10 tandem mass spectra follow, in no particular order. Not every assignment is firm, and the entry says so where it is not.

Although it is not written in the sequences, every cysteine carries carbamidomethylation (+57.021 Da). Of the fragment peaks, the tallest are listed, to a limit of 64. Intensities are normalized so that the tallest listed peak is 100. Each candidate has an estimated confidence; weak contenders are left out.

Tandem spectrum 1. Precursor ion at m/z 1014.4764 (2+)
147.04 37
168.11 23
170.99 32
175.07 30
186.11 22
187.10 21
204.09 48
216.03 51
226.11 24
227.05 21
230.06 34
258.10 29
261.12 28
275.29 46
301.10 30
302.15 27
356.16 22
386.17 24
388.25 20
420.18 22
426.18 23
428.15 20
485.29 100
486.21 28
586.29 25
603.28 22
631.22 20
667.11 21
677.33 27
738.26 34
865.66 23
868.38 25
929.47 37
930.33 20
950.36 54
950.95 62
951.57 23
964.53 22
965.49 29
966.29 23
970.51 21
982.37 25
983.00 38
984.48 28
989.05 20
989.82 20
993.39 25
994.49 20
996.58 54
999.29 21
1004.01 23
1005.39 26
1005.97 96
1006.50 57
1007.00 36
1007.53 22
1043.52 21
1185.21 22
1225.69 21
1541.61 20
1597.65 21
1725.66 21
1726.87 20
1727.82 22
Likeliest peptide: GIMEEDEACGRQYTLKK
Assignment confidence: 99%
Error: -3.4 ppm | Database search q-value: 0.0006 | Source protein: Junction plakoglobin (JUP, P14923)
Peak annotations: y2 = 275.29, y15^2+ = 929.47, y1 = 147.04, b2 = 170.99, y2-NH3 = 258.10, y11^2+ = 677.33, precursor-H2O^2+ = 1005.39, y8 = 993.39, y13 = 1597.65, y3 = 388.25, y8 isotope = 994.49

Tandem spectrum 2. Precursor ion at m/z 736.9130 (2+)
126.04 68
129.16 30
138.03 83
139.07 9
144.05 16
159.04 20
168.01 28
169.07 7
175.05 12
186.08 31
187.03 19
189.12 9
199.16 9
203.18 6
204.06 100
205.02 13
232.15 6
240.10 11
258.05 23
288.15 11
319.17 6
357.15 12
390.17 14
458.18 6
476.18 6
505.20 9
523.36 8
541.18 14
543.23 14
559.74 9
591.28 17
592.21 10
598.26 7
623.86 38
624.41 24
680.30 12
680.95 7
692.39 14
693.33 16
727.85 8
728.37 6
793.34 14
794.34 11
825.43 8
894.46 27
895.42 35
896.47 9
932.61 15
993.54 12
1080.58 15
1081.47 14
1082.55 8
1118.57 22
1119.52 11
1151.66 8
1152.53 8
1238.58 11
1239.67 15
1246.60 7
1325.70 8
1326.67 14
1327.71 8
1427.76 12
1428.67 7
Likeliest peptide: LLKGEGPKTSWTR
Assignment confidence: 99%
Error: -2.2 ppm | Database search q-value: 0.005 | Source protein: Cellular retinoic acid-binding protein 2 (CRABP2, P29373)
Peak annotations: y11^2+ = 623.86, y10 = 1118.57, immonium W = 159.04, y8 = 932.61, b5 = 541.18, y12^2+ = 680.30, b10-H2O = 993.54, y1 = 175.05, y10 isotope = 1119.52, y10^2+ = 559.74, a2 = 199.16, precursor-H2O^2+ = 727.85, b5-H2O = 523.36, y11 = 1246.60, b6 = 598.26

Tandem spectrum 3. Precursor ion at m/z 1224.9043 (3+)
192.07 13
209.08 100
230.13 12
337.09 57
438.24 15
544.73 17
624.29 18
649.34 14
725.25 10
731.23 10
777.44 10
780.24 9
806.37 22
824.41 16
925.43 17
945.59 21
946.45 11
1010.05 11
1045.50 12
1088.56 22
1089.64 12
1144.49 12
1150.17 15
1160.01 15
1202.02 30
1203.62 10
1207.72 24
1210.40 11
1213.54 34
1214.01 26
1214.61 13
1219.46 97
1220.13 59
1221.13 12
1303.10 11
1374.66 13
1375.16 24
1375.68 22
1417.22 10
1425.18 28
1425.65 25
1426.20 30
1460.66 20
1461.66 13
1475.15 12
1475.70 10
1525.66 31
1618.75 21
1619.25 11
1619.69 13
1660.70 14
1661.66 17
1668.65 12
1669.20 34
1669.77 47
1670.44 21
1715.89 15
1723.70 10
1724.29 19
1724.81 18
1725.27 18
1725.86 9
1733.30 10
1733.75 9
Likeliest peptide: AHQTGETVTGSGTQTQAGATQTVEQDSSHQTGRTSK
Assignment confidence: 99%
Error: -2.6 ppm | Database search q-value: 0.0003 | Source protein: Cornulin (CRNN, Q9UBG3)
Peak annotations: b2 = 209.08, b3 = 337.09, b33^2+ = 1669.77, y33^2+ = 1669.20, y30^2+ = 1525.66, y28^2+ = 1425.18, y10 = 1088.56, b8-H2O = 806.37, y32^2+ = 1618.75, y17^2+ = 945.59, y13 = 1460.66, b6 = 624.29, y10^2+ = 544.73, b9 = 925.43, b8 = 824.41, b4 = 438.24, y22^2+ = 1160.01, y15 or b33-H2O^2+ = 1660.70, y6 = 649.34, y13 isotope = 1461.66, y27^2+ = 1374.66, y10 isotope = 1089.64, y29^2+ = 1475.15, y20^2+ = 1045.50, y25^2+ = 1303.10, y34^2+ = 1733.30, b7 = 725.25, y11 = 1203.62, y7 = 777.44

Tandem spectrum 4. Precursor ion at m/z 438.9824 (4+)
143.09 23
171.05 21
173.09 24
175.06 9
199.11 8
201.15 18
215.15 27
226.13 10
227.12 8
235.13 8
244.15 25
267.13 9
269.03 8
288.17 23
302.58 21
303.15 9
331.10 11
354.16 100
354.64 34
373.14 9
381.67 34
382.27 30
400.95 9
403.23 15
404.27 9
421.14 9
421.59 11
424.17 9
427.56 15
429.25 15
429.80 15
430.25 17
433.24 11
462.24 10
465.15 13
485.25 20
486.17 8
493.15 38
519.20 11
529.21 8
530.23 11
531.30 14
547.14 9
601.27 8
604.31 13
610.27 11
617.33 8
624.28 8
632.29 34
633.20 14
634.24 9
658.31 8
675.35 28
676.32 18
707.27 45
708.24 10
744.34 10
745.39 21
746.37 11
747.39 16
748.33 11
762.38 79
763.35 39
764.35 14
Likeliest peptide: [+42.0106]-EGSGGGAGERAPLLGARR
Assignment confidence: 75%
Peak annotations: a3 = 288.17, a2 = 201.15, b5 = 430.25, y2 = 331.10, b9 = 744.34, y1 = 175.06, b4 = 373.14

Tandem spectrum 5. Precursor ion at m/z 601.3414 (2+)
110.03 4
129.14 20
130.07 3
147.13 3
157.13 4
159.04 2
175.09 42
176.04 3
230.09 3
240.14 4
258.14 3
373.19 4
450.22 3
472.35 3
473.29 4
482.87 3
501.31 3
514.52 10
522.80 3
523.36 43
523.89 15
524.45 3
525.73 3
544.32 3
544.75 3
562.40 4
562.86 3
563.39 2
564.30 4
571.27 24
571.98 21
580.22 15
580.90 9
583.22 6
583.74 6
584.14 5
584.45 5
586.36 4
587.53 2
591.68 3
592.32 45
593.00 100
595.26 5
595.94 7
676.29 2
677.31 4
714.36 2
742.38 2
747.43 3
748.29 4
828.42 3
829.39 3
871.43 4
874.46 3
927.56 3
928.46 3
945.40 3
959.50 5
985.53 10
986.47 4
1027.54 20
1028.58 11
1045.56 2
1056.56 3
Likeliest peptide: RSEAASGVLRR
Assignment confidence: 90%
Error: -0.4 ppm | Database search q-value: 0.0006 | Source protein: Zinc finger protein 185 (ZNF185, O15231)
Peak annotations: precursor-H2O^2+ = 592.32, y10^2+ = 523.36, y1 = 175.09, a1 = 129.14, b10 = 1027.54, b10 isotope = 1028.58, b10^2+ or y10-H2O^2+ = 514.52, b3 = 373.19, y1-H2O = 157.13, b9 = 871.43, y8 = 829.39, y10 = 1045.56

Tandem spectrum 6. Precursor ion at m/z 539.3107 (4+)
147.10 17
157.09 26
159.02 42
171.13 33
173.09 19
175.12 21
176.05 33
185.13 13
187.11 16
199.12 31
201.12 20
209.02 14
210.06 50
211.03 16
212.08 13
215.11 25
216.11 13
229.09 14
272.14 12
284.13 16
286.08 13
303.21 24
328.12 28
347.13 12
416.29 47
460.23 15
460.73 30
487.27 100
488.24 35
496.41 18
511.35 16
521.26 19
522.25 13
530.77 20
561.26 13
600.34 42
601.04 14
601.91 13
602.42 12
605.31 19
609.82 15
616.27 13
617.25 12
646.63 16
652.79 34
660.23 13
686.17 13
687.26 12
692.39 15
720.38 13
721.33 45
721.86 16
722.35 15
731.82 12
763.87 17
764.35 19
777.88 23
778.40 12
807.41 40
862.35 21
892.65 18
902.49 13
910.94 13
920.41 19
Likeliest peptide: VVESTKDLGRDLAGIIAIQR
Assignment confidence: 99%
Error: -1.4 ppm | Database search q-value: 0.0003 | Source protein: Spectrin beta chain, erythrocytic (SPTB, P11277)
Peak annotations: y4 = 487.27, y3 = 416.29, b14^2+ = 721.33, y5 = 600.34, y4 isotope = 488.24, y18^3+ = 652.79, a2 = 171.13, b2 = 199.12, b3 = 328.12, y1-H2O = 157.09, y2 = 303.21, b15^2+ = 777.88, y1 = 175.12, b11^2+ = 601.04

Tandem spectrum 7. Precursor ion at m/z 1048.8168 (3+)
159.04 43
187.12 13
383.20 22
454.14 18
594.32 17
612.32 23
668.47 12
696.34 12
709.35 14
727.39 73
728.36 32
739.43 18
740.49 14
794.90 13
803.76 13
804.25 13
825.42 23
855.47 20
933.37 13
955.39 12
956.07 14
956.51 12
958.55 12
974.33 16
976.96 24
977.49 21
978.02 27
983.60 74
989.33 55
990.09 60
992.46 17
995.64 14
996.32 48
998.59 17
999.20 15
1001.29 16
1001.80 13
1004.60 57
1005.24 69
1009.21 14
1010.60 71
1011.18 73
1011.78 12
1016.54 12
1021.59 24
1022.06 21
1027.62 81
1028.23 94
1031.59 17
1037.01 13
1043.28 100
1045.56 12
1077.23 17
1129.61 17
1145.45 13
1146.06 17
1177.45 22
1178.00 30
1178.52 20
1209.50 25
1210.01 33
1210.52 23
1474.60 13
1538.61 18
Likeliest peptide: LTWASHEKM[+15.9949]HEGDEGPGHHHKPGLGEGTP
Assignment confidence: 90%
Error: +0.6 ppm | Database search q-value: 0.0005 | Source protein: Protein S100-A9 (S100A9, P06702)
Peak annotations: y8 = 727.39, y28^3+ = 1011.18, b28^3+ = 1010.60, immonium W = 159.04, b21^2+ = 1210.01, y8 isotope = 728.36, b27^3+ = 976.96, b7 = 825.42, y7-H2O = 612.32, b3-H2O = 383.20, y9 = 855.47, b13 = 1538.61, b4-H2O = 454.14, y15^2+ = 739.43, y11 = 1129.61, b19^2+ = 1077.23, y10 = 992.46, y8-H2O = 709.35, y16^2+ = 803.76, b20^2+ = 1145.45, a2 = 187.12, y16-H2O^2+ = 794.90, b6 = 696.34

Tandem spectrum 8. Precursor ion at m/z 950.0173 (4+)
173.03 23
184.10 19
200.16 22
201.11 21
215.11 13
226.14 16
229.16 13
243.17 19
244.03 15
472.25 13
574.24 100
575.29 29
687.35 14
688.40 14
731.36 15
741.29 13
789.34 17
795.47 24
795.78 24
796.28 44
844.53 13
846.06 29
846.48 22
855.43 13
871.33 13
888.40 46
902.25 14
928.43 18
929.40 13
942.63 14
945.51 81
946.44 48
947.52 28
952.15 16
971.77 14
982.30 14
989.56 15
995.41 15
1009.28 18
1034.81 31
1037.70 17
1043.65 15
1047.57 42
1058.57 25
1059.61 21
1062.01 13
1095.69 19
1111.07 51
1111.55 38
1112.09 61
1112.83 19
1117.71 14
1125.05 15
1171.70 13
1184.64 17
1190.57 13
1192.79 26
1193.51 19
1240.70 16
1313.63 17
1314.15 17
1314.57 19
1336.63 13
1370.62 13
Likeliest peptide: [-17.0265]-QVPPRAVINSAGYKILTSVDQYLELIGNSLPGTTAK
Assignment confidence: 90%
Error: -0.3 ppm | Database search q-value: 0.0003 | Source protein: Protein Niban 2 (NIBAN2, Q96TA1)
Peak annotations: y6 = 574.24, y10 = 945.51, y10 isotope = 946.44, y9 = 888.40, b21^2+ = 1111.55, y6 isotope = 575.29, b16^2+ = 846.06, b22^2+ = 1192.79, y11 = 1058.57, y2-H2O = 200.16, y11 isotope = 1059.61, y10-NH3 = 928.43, b24^2+ = 1314.15, b7 = 731.36, b19^2+ = 989.56, y7 = 687.35, b21^3+ = 741.29, b25^2+ = 1370.62, y12 = 1171.70, b13 = 1336.63, y10-NH3 isotope = 929.40, b8 = 844.53, y9-NH3 = 871.33

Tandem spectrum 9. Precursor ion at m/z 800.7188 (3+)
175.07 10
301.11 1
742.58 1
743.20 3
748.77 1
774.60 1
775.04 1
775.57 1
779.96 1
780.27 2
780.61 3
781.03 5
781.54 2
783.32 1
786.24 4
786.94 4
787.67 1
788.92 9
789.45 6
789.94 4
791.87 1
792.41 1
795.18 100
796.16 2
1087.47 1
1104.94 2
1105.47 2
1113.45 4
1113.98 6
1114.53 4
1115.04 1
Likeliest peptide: NQTTEMRPERQPQTREQDR
Assignment confidence: 60%
Peak annotations: y1 = 175.07, b18^2+ = 1113.98, y6-H2O = 786.24, b9 = 1087.47

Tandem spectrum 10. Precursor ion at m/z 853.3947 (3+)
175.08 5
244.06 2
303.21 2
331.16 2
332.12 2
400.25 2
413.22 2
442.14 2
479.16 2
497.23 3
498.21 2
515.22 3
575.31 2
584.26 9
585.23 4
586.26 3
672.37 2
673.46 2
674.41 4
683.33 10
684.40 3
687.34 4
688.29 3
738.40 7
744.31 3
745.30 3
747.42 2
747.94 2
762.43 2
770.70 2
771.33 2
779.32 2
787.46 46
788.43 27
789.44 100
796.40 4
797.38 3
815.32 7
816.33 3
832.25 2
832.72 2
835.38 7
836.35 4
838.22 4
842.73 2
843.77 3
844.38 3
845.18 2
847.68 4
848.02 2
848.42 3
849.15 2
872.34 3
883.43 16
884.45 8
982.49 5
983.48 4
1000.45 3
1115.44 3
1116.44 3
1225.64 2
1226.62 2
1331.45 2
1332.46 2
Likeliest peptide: GCLKESGSYMWIYVFM[+15.9949]GNMLR
Assignment confidence: 70%
Close rivals: GCLKESGSYMWIYVFMGNM[+15.9949]LR (20%)
These differ only in where the modification sits.
Source protein: Solute carrier organic anion transporter family member 1B1 (SLCO1B1, Q9Y6L6)
Peak annotations (first sequence): y1 = 175.08, b9 = 982.49, y4-H2O = 515.22, b4-NH3 = 442.14, a3 = 303.21, b3 = 331.16

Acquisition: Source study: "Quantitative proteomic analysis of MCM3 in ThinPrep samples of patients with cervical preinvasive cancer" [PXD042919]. Source species: Homo sapiens. Pilot clinical proteomics study testing whether proteins measured in residual ThinPrep cervical cytology samples (notably MCM3 and EVPL) can discriminate women with no lesion (NILM), ASC-US and low-grade lesion or worse (≥LSIL). These runs are the label-free DDA shotgun analyses of individual patient ThinPrep samples, measured in monthly batches on two Orbitrap instruments; targeted PRM was used for quantification. Protease for the digest: trypsin. MS2 resolution: low (0.5 m/z tolerance).